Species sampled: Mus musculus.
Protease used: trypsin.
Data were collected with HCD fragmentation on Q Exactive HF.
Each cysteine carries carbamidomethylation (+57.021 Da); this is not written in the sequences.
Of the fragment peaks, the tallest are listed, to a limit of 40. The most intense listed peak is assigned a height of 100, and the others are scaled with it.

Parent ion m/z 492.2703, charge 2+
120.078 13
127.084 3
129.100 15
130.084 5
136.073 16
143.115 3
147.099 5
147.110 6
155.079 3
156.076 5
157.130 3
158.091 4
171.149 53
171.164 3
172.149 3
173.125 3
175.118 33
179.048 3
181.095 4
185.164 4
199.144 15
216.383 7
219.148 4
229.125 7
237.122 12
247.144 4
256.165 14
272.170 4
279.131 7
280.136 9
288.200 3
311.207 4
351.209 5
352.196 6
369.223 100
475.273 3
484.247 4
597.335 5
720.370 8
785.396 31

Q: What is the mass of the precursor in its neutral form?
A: First m/z − 1.00728, then × 2: 982.526 Da.

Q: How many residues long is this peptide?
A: Residues: 9.

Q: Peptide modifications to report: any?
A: The answer is no.

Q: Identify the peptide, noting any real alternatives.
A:
1. VVGMLDPPR [very high, 99%]

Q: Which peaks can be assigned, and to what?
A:
y3 369.22
a2 171.15
y1 175.12
y7 785.40
b2 199.14
b3 256.17
y3-NH3 352.20
y5 597.34
y4 484.25
y2 272.17
y1-NH3 158.09

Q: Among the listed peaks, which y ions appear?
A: y1, y2, y3, y4, y5 and y7.

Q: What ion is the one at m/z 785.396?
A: Ion: y7. m/z: 785.396. Corresponds to the last 7 residues (GMLDPPR), charge 1+.

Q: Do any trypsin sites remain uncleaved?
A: No missed sites.

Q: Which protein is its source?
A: Sarcoplasmic/endoplasmic reticulum calcium ATPase 1 (Atp2a1, Q8R429), residues 596 to 604.